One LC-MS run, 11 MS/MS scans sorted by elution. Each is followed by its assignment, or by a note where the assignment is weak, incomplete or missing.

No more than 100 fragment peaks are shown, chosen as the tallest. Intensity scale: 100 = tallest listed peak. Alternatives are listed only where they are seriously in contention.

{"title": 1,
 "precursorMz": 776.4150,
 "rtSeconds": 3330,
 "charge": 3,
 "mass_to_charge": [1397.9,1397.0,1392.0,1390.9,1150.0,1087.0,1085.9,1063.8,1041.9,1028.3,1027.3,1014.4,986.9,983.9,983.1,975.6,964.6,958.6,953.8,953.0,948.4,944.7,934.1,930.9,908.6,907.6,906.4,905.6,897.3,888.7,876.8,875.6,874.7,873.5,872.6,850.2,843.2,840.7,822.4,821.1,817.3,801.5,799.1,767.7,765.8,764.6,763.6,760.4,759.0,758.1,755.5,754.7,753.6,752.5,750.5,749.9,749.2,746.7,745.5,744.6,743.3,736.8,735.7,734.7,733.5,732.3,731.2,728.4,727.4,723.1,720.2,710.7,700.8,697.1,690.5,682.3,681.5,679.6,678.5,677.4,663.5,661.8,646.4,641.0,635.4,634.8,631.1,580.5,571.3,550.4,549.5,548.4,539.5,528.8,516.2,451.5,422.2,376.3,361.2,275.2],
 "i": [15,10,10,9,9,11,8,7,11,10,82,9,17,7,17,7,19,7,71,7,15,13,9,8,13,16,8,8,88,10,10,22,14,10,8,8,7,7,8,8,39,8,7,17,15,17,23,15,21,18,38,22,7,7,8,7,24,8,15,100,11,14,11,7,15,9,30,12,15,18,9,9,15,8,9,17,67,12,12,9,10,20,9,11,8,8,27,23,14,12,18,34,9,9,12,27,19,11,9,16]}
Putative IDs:
* NC(+57.02)FLC(+57.02)ATVTTERPVQVK(+304.21) (very strong, 99%)
Species: Homo sapiens
Residues whose order the peaks leave open: N1-C2, A6-T7, E11-R12, P13-V14, Q15-V16
Matched peaks: 275.2 (b2); 422.2 (b3); 451.5 (y1); 580.5 (y7(2+)); 631.1 (y8(2+)); 678.5 (y3); 681.5 (y9(2+)); 727.4 (b12(2+)); 731.2 (y10(2+)); 760.4 (y4-NH3); 817.3 (y12(2+)); 874.7 (y5); 897.3 (y13(2+)); 953.8 (y14(2+)); 1027.3 (y15(2+))

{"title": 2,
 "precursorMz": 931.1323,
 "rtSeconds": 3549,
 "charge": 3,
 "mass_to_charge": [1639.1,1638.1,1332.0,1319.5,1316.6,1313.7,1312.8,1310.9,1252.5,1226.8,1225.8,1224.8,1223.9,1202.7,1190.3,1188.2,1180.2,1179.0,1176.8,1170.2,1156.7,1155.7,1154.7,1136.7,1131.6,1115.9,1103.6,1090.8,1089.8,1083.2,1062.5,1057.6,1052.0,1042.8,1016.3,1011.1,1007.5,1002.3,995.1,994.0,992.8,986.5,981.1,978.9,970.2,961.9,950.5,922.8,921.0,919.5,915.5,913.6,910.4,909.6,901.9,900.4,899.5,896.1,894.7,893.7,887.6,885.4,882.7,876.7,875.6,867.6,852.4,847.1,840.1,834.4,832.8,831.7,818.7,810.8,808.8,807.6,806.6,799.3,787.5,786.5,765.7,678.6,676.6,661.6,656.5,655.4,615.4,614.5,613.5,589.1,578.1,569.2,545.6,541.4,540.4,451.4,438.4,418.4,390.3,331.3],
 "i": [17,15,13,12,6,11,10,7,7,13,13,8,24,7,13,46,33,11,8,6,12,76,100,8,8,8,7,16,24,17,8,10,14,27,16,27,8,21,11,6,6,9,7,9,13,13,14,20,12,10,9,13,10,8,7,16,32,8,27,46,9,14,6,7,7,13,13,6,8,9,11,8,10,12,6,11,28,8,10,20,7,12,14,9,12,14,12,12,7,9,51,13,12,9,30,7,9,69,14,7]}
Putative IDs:
* (+304.21)-IPYQSPVSSSESAPGTIMN(+0.98)GHGGGR (strong, 95%)
Species: Homo sapiens
Residues whose order the peaks leave open: P2-Y3, S9-E11, G15-T16, G20-H21, G23-R25
Matched peaks: 390.3 (a1); 418.4 (b1); 540.4 (y6); 541.4 (y6 M+1); 578.1 (y12(2+)); 613.5 (y13(2+)); 655.4 (y7); 678.6 (b3); 786.5 (y8); 787.5 (y8 M+1); 806.6 (b4); 807.6 (b4 M+1); 810.8 (b13-H2O(2+)); 875.6 (b5-H2O); 893.7 (b5); 894.7 (b5 M+1); 899.5 (y9); 900.4 (y9 M+1); 901.9 (y19(2+)); 1057.6 (y11); 1089.8 (b7); 1090.8 (b7 M+1); 1136.7 (y12-H2O); 1154.7 (y12); 1155.7 (y12 M+1); 1176.8 (b8); 1223.9 (b21(2+)); 1225.8 (y13); 1226.8 (y13 M+1); 1252.5 (b22(2+)); 1312.8 (y14); 1638.1 (b13); 1639.1 (b13 M+1)

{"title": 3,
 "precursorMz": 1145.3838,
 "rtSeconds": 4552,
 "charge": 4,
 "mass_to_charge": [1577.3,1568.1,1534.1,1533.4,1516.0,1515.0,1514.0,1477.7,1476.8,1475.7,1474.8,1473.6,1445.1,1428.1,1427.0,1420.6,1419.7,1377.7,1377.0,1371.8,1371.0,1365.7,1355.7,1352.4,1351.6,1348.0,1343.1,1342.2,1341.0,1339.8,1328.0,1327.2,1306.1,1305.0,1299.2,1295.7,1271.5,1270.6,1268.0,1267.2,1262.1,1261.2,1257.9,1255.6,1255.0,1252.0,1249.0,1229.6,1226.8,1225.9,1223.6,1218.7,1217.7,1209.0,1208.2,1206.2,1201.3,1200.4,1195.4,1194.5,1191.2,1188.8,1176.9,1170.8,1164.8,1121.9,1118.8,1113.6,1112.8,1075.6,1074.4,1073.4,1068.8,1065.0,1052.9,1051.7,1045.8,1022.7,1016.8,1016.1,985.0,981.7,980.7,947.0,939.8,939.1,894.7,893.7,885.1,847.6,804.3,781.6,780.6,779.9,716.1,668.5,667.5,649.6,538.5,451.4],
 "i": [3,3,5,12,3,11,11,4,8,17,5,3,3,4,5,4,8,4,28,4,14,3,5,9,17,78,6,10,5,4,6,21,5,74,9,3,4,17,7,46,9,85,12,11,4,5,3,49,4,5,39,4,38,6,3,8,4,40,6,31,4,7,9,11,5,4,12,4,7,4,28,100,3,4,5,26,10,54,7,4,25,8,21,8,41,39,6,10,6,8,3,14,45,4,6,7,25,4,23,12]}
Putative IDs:
* (+304.21)-EK(+304.21)TGQEYK(+304.21)PGN(+0.98)PPAEIGQNISSNSSASILESK(+304.21) (strong, 85%)
* (+304.21)-EK(+304.21)TGQ(+0.98)EYK(+304.21)PGNPPAEIGQNISSNSSASILESK(+304.21) (very weak, 5%)
Species: Homo sapiens
Residues whose order the peaks leave open: E1-K8, P9-P13, A14-I16, G17-N19
Matched peaks for the leading candidate: 451.4 (y1); 538.5 (y2); 649.6 (y3-H2O); 667.5 (y3); 668.5 (y3 M+1); 780.6 (y4); 781.6 (y4 M+1); 893.7 (y5); 894.7 (y5 M+1); 939.1 (b8(2+)); 939.8 (a3); 980.7 (y6); 981.7 (y6 M+1); 985.0 (b19(3+)); 1022.7 (b20(3+)); 1045.8 (y25(3+) or b21-H2O(3+)); 1051.7 (y7); 1052.9 (y7 M+1); 1118.8 (b23(3+)); 1170.8 (b13(2+)); 1176.9 (b25(3+)); 1200.4 (b26(3+)); 1225.9 (y9); 1226.8 (y9 M+1); 1229.6 (b27(3+)); 1267.2 (b28(3+)); 1305.0 (b29(3+)); 1327.2 (b16(2+)); 1339.8 (y10); 1348.0 (b30(3+)); 1514.0 (y12); 1515.0 (y12 M+1); 1533.4 (b20(2+))

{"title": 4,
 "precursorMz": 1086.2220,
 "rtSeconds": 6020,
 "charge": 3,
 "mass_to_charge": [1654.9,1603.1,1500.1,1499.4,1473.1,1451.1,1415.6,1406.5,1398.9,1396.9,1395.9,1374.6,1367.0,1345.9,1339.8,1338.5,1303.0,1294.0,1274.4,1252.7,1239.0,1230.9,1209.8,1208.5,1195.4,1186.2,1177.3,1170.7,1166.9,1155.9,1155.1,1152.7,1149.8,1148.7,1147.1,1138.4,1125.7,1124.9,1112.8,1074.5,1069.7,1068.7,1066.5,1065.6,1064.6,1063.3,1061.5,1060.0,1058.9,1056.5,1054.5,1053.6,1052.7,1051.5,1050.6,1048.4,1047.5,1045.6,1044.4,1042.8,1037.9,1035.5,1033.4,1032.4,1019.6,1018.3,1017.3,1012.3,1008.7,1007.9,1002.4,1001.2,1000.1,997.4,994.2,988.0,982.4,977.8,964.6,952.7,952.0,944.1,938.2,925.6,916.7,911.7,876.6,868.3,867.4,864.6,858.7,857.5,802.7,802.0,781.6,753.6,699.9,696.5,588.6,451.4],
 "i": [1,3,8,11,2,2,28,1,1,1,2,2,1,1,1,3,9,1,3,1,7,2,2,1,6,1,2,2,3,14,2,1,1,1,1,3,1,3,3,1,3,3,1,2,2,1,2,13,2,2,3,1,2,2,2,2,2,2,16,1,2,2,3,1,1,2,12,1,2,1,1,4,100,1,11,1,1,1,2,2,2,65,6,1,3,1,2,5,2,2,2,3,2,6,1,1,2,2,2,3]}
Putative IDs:
* C(+57.02)VPAPGAGASGGTSPSATQPNPAVFIFEHK(+304.21) (very strong, 99%)
Species: Homo sapiens
Residues whose order the peaks leave open: C1-V2, P3-A4, P5-G6, T13-S14, P15-A17, T18-Q19, N21-A23, F25-H29
Matched peaks: 451.4 (y1); 802.0 (y11(2+)); 867.4 (b20-H2O(2+)); 876.6 (b20(2+)); 916.7 (y13(2+)); 944.1 (y26(3+)); 964.6 (b12-H2O); 994.2 (y28-H2O(3+)); 1000.1 (y28(3+)); 1017.3 (b23(2+)); 1044.4 (y16(2+)); 1124.9 (y6); 1125.7 (y6 M+1); 1138.4 (y18(2+)); 1166.9 (y19(2+)); 1195.4 (y20(2+)); 1239.0 (y21(2+)); 1274.4 (y22(2+)); 1303.0 (y23(2+)); 1338.5 (y24(2+)); 1415.6 (y26(2+)); 1499.4 (y28(2+)); 1603.1 (y11)

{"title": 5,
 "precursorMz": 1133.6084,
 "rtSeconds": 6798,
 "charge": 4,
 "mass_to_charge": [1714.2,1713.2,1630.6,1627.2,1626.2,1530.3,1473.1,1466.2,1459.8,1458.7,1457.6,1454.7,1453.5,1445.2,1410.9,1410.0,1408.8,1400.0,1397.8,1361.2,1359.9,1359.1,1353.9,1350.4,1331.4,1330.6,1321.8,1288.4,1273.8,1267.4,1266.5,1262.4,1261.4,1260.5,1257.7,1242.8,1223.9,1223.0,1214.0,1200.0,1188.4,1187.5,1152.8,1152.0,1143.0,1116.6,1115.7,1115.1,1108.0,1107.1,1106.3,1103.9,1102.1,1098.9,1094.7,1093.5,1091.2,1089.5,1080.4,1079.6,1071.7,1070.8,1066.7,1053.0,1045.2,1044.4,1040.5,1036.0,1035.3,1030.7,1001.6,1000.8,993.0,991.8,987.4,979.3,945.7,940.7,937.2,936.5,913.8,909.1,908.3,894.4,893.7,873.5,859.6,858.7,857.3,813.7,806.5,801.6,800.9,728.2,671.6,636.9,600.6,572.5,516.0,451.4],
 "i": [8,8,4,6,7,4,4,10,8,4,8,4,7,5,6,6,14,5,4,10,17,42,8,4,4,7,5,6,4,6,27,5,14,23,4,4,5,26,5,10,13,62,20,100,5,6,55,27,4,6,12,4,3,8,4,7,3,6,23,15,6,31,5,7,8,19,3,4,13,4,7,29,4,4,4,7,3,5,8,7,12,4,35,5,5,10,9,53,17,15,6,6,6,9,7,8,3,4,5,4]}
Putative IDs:
* (+304.21)-GISEDSHLESLQDVGQSAAPTFMISPETVTGTGK(+304.21)K(+304.21) at M+1 (very weak, 35%)
* (+304.21)-GISEDSHLESLQDVGQ(+0.98)SAAPTFMISPETVTGTGK(+304.21)K(+304.21) (very weak, 10%)
Matched peaks for the leading candidate: 451.4 (y1); 636.9 (b9(2+)); 806.5 (b5); 813.7 (y10(2+)); 857.3 (y11(2+)); 858.7 (b13(2+)); 908.3 (b14(2+)); 913.8 (y12(2+)); 940.7 (y3); 1000.8 (b16(2+)); 1035.3 (b17-H2O(2+)); 1044.4 (b17(2+)); 1070.8 (b18-H2O(2+)); 1079.6 (b18(2+)); 1098.9 (y5); 1106.3 (b19-H2O(2+)); 1115.1 (b19(2+)); 1152.0 (y16(2+)); 1187.5 (y17(2+)); 1200.0 (y6); 1223.0 (y18(2+)); 1266.5 (y19(2+)); 1359.1 (y21(2+)); 1454.7 (b11-H2O); 1466.2 (y23(2+)); 1713.2 (y11); 1714.2 (y11 M+1)

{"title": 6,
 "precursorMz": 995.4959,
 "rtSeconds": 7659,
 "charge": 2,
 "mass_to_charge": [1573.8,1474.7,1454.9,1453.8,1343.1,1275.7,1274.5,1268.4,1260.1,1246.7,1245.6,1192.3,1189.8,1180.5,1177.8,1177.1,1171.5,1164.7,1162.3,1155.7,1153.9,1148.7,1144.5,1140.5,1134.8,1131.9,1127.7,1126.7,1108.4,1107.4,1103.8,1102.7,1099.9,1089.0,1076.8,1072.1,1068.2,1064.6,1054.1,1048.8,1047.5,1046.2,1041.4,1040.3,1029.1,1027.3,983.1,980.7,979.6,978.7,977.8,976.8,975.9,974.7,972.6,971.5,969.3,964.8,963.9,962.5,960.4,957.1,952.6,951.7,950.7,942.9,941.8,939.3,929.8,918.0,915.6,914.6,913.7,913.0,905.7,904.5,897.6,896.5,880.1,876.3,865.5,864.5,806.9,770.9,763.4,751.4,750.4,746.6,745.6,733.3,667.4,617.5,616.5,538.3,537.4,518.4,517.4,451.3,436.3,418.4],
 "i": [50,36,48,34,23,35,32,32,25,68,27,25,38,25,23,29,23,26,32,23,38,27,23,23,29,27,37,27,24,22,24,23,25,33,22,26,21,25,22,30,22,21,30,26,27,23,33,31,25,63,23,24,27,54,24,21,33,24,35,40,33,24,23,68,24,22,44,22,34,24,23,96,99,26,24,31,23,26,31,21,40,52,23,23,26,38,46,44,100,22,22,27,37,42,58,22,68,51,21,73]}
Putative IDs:
* (+304.21)-LVVEC(+47.98)VMNNVTC(+57.02)TR (strong, 90%)
Species: Homo sapiens
Residues whose order the peaks leave open: V6-M7, N9-V10, C12-R14
Matched peaks: 418.4 (b1); 436.3 (y3); 517.4 (b2); 518.4 (b2 M+1); 537.4 (y4); 616.5 (b3); 745.6 (b4); 746.6 (b4 M+1); 750.4 (y6); 864.5 (y7); 896.5 (b5); 1126.7 (b7); 1245.6 (y10); 1453.8 (b10)

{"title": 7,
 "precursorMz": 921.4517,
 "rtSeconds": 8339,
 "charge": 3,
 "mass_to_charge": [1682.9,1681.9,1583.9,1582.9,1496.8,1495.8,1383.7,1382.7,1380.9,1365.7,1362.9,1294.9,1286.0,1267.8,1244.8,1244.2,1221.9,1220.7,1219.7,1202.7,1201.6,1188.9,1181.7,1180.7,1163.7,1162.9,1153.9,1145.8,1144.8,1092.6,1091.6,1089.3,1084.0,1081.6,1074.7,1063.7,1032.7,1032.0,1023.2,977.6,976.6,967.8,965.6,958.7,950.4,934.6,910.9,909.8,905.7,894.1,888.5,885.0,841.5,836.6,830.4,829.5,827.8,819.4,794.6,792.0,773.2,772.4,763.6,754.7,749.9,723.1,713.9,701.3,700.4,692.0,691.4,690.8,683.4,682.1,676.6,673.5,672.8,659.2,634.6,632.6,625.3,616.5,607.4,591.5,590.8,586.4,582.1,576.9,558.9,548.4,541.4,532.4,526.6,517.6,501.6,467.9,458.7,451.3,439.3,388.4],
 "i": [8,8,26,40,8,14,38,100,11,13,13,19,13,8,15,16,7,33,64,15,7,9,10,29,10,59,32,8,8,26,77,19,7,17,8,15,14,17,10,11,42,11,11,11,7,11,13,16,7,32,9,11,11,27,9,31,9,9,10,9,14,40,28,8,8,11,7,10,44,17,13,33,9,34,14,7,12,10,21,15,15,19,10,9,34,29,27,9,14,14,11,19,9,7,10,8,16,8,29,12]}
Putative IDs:
* EEQK(+304.21)DFVSLYQDFENFYTR (very strong, 99%)
Species: Homo sapiens
Residues whose order the peaks leave open: E1-Q3, K4-D5, Y17-T18
Matched peaks: 439.3 (y3); 467.9 (b5(2+)); 541.4 (b6(2+)); 586.4 (y4); 590.8 (b7(2+)); 634.6 (b8(2+)); 682.1 (b9-H2O(2+)); 690.8 (b9(2+)); 700.4 (y5); 701.3 (y5 M+1); 763.6 (b10-H2O(2+)); 772.4 (b10(2+)); 792.0 (y12(2+)); 829.5 (y6); 830.4 (y6 M+1); 836.6 (b11(2+)); 841.5 (y13(2+)); 894.1 (b12(2+)); 934.6 (b5); 958.7 (b13-H2O(2+)); 967.8 (b13(2+)); 976.6 (y7); 977.6 (y7 M+1); 1023.2 (b14-H2O(2+)); 1032.0 (b14(2+)); 1063.7 (b6-H2O); 1074.7 (y8-NH3); 1081.6 (b6); 1089.3 (b15(2+)); 1091.6 (y8); 1092.6 (y8 M+1); 1153.9 (b16-H2O(2+)); 1162.9 (b16(2+)); 1180.7 (b7); 1181.7 (b7 M+1); 1188.9 (y16(2+)); 1201.6 (y9-H2O); 1202.7 (y9-NH3); 1219.7 (y9); 1220.7 (y9 M+1); 1267.8 (b8); 1294.9 (b18(2+)); 1362.9 (b9-H2O); 1365.7 (y10-NH3); 1380.9 (b9); 1382.7 (y10); 1383.7 (y10 M+1); 1495.8 (y11); 1496.8 (y11 M+1); 1582.9 (y12); 1583.9 (y12 M+1); 1681.9 (y13); 1682.9 (y13 M+1)

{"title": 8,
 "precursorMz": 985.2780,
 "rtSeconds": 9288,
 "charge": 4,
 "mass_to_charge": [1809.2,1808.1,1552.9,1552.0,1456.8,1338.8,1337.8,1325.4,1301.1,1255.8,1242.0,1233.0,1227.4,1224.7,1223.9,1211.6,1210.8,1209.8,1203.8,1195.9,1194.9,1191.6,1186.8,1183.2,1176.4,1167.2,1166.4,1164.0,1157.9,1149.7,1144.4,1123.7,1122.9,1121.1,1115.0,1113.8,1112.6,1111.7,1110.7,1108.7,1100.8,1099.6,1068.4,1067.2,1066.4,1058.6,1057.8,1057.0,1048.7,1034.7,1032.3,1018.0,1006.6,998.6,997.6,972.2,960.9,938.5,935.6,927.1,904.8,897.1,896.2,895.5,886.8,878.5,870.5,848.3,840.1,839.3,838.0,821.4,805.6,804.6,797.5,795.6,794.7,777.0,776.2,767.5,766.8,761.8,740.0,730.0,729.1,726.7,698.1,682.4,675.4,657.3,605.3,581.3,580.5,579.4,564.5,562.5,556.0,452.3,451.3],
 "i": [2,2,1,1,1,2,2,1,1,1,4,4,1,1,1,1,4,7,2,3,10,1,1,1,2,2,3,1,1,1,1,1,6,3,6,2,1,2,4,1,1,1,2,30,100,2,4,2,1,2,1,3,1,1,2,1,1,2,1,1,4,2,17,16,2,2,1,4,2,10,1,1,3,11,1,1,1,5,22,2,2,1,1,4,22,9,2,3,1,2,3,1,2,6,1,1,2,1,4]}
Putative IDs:
* (+304.21)-DYVN(+0.98)SLLVQGGVGSLPGTSNSMPPLDVENIQK(+304.21) (strong, 95%)
Species: Homo sapiens
Residues whose order the peaks leave open: D1-V3, N4-L6, P16-M22, P23-I30
Matched peaks: 451.3 (y1); 452.3 (y1 M+1); 579.4 (y2); 580.5 (y2 M+1); 682.4 (b3); 726.7 (b11(2+)); 729.1 (y10(2+)); 776.2 (b12(2+)); 804.6 (b13(2+)); 895.5 (y13(2+) or b15-H2O(2+)); 997.6 (b6); 998.6 (b6 M+1); 1066.4 (y17(2+)); 1110.7 (b7); 1111.7 (b7 M+1); 1122.9 (y18(2+)); 1166.4 (y19(2+)); 1194.9 (y20(2+)); 1209.8 (b8); 1210.8 (b8 M+1); 1337.8 (b9); 1338.8 (b9 M+1); 1808.1 (b15); 1809.2 (b15 M+1)

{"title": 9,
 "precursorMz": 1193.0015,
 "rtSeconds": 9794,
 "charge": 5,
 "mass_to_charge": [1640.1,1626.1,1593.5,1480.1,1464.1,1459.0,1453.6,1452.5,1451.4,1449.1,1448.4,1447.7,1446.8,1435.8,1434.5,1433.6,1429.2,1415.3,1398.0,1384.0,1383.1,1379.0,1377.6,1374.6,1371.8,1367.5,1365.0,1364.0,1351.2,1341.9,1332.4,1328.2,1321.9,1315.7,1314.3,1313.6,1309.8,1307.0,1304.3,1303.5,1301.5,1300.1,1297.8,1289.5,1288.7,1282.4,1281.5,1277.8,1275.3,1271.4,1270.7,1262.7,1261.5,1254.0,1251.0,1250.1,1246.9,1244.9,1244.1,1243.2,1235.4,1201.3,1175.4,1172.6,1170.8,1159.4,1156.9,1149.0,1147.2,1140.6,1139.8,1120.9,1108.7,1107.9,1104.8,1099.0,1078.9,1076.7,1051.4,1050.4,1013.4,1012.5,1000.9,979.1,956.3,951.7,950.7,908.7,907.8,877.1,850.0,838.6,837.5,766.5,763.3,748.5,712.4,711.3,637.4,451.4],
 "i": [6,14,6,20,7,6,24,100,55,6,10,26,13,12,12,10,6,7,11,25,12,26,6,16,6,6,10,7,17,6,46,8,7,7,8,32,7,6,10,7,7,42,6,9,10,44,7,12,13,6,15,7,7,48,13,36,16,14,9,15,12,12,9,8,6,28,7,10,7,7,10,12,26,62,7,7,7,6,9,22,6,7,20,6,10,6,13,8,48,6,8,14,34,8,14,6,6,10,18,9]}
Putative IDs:
* (+304.21)-QYDEALN(+0.98)K(+304.21)QDWVDGEPTEAEK(+304.21)DFWELASLDC(+57.02)YNHLAEWK(+304.21) (weak, 45%)
* (+304.21)-Q(+0.98)YDEALNK(+304.21)QDWVDGEPTEAEK(+304.21)DFWELASLDC(+57.02)YNHLAEWK(+304.21) (very weak, 15%)
* (+304.21)-QYDEALNK(+304.21)Q(+0.98)DWVDGEPTEAEK(+304.21)DFWELASLDC(+57.02)YNHLAEWK(+304.21) (very weak, 10%)
* (+304.21)-QYDEALNK(+304.21)QDWVDGEPTEAEK(+304.21)DFWELASLDC(+57.02)YNHLAEWK(+304.21) at M+1 (very weak, 5%)
Matched peaks for the leading candidate: 451.4 (y1); 637.4 (y2); 711.3 (b3); 748.5 (y3-H2O); 766.5 (y3); 837.5 (y4); 838.6 (y4 M+1); 877.1 (y11(2+)); 907.8 (b10(2+)); 950.7 (y5); 951.7 (y5 M+1); 1000.9 (b11(2+)); 1107.9 (b13(2+)); 1159.4 (b22(3+)); 1201.3 (b15(2+)); 1300.1 (b17(2+)); 1313.6 (b25(3+)); 1351.2 (b26(3+)); 1365.0 (b18(2+) or y8); 1383.1 (y29(3+)); 1480.1 (b30(3+))

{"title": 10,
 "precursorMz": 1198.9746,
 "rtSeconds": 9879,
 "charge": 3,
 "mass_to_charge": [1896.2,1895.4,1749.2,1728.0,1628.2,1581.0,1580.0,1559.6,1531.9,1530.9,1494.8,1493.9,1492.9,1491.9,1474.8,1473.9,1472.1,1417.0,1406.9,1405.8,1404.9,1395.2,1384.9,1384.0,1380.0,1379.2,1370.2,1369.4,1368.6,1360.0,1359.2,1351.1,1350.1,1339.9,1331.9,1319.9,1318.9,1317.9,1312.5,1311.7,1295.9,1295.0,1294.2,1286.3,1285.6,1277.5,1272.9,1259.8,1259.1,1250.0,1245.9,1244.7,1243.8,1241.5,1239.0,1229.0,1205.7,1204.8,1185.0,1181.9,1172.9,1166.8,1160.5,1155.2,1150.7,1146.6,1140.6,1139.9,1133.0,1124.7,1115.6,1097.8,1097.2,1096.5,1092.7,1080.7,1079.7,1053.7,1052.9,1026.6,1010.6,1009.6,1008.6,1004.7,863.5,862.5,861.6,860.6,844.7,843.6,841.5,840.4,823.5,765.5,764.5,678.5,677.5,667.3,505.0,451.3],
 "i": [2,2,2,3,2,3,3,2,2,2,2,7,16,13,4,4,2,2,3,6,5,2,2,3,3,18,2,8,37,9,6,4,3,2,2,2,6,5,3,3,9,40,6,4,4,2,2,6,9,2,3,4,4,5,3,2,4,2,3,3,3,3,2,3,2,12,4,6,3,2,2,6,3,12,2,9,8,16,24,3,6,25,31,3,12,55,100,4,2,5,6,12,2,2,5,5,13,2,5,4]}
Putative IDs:
* ILDPNTGEPAPVLSSPPPADVSTFLAFPSPEK(+304.21) (strong, 90%)
Species: Homo sapiens
Residues whose order the peaks leave open: I1-E8, P9-V12, P16-T23, F24-L25, P30-E31
Matched peaks: 451.3 (y1); 677.5 (y3); 678.5 (y3 M+1); 764.5 (y4); 765.5 (y4 M+1); 823.5 (b8-NH3); 840.4 (b8); 841.5 (b8 M+1); 861.6 (y5); 862.5 (y5 M+1); 1008.6 (y6); 1009.6 (y6 M+1); 1052.9 (y17(2+)); 1079.7 (y7); 1096.5 (y18(2+)); 1204.8 (b12); 1259.1 (b25(2+)); 1317.9 (b13); 1339.9 (y9); 1404.9 (b14); 1473.9 (b15-H2O); 1491.9 (b15)

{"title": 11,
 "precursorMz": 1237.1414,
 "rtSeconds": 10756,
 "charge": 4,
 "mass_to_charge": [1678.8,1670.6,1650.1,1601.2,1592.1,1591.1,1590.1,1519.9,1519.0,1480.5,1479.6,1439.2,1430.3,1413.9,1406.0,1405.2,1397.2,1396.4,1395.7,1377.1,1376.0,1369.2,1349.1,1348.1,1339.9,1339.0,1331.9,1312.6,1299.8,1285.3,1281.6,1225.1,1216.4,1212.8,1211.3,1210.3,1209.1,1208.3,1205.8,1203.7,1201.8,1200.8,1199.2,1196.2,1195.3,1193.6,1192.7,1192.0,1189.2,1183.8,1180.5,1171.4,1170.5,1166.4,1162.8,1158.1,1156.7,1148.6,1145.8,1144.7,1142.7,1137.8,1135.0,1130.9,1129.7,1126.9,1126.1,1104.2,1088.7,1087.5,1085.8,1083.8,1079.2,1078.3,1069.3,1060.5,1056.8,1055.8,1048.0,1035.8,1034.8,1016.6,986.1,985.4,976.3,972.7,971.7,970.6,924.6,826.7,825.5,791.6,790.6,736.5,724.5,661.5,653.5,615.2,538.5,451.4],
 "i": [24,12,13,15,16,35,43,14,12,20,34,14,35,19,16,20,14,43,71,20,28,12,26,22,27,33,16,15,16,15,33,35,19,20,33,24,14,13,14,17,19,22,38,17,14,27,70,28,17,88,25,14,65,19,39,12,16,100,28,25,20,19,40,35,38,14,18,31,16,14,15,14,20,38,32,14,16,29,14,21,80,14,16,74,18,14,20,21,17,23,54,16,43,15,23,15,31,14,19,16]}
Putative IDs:
* (+304.21)-VQEEPELVFTLGDC(+57.02)DVIQALDLSVPLMDVGETAMVTADSK(+304.21) at M+2 (strong, 95%)
* (+304.21)-VQEEPELVFTLGDC(+57.02)DVIQ(+0.98)ALDLSVPLMDVGETAMVTADSK(+304.21) at M+1 (very weak, 5%)
Species: Homo sapiens
Residues whose order the peaks leave open: V1-E3, P5-E6, V8-F9, T10-L11, G12-V16, I17-L20, P25-V29, G30-A33
Matched peaks for the leading candidate: 451.4 (y1); 538.5 (y2); 653.5 (y3); 661.5 (b3); 724.5 (y4); 790.6 (b4); 791.6 (b4 M+1); 825.5 (y5); 826.7 (y5 M+1); 924.6 (y6); 985.4 (y16(2+)); 1016.6 (b6); 1034.8 (y17(2+)); 1055.8 (y7); 1056.8 (y7 M+1); 1078.3 (y18(2+)); 1129.7 (b7); 1130.9 (b7 M+1); 1281.6 (b20(2+)); 1339.0 (b21(2+)); 1376.0 (b9); 1377.1 (b9 M+1); 1405.2 (y24(2+)); 1413.9 (y11); 1479.6 (b24-H2O(2+)); 1590.1 (b11); 1591.1 (b11 M+1)

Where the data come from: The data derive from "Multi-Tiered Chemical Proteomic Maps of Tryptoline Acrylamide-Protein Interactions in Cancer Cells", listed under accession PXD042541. This one is from Homo sapiens. Human cancer cells treated with alkynylated stereoprobes; labelled proteins enriched and analysed by multiplexed chemoproteomic LC-MS/MS on Orbitrap Fusion/Eclipse. Recorded for this sample: strain: Ramos; material: cells. Proteins were proteolysed with trypsin. Fragmentation = CID. MS2 resolution: low (0.5 m/z tolerance).